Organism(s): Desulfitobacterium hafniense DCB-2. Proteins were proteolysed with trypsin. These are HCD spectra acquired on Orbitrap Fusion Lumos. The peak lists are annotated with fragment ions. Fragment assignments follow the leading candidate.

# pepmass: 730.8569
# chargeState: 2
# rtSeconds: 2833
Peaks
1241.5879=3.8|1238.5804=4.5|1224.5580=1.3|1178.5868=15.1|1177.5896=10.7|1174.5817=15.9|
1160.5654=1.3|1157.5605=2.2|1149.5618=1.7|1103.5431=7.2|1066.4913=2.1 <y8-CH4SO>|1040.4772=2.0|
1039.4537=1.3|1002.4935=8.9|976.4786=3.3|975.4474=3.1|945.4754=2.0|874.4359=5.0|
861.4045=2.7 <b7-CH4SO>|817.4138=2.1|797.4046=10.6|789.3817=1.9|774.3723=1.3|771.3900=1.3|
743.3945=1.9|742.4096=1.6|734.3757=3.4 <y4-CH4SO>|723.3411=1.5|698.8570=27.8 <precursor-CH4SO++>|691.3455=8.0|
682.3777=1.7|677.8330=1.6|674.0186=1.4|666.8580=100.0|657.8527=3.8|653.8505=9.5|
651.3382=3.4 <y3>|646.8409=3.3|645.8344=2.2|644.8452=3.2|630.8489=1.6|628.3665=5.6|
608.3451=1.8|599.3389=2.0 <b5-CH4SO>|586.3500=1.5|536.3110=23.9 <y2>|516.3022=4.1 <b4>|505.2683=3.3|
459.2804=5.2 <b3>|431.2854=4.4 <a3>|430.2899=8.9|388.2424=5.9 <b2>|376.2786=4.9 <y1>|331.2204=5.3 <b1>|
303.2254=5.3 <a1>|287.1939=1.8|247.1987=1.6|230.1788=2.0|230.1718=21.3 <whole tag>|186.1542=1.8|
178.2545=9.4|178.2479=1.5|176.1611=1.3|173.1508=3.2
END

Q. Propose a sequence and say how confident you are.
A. [TMT6plex]-TGAGM[Oxidation]M[Oxidation]DC[Carbamidomethyl]K[TMT6plex] - almost certain

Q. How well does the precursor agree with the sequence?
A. We calculate m/z 730.8510, so the error is +8.0 ppm.